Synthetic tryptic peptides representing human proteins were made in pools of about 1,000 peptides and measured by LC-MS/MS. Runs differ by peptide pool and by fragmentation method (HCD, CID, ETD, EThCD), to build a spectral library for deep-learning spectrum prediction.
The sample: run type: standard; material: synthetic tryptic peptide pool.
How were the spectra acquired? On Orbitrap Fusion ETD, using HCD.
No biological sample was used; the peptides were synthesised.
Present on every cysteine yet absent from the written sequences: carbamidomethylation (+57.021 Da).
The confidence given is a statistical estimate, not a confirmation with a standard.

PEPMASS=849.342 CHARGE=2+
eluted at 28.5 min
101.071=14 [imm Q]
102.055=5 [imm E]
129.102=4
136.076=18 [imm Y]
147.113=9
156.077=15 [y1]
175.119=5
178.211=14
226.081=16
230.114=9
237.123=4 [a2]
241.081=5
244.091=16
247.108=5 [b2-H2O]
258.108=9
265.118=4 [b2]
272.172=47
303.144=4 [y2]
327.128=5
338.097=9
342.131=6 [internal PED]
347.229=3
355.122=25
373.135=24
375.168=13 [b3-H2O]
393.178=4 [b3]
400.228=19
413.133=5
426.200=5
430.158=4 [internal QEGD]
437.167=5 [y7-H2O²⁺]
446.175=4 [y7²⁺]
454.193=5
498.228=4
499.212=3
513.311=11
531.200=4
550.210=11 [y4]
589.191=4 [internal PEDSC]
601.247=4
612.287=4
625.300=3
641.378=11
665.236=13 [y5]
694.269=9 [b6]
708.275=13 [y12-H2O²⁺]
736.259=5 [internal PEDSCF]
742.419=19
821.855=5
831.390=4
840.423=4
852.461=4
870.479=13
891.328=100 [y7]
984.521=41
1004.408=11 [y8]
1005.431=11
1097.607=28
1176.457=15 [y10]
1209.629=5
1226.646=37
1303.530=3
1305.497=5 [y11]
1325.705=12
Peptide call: YTQEGDIPEDSCFH
Reliability: 0.99
Formula: C72H100N18O28S | Explained intensity: 38% | Bonds covered: 9 of 13 | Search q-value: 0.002 | Neutral mass: 1696.669 Da | Specificity: one end was not made by the enzyme | Order not shown by the fragments: Y1-T2, G5-D6, P8-E9, S11-C12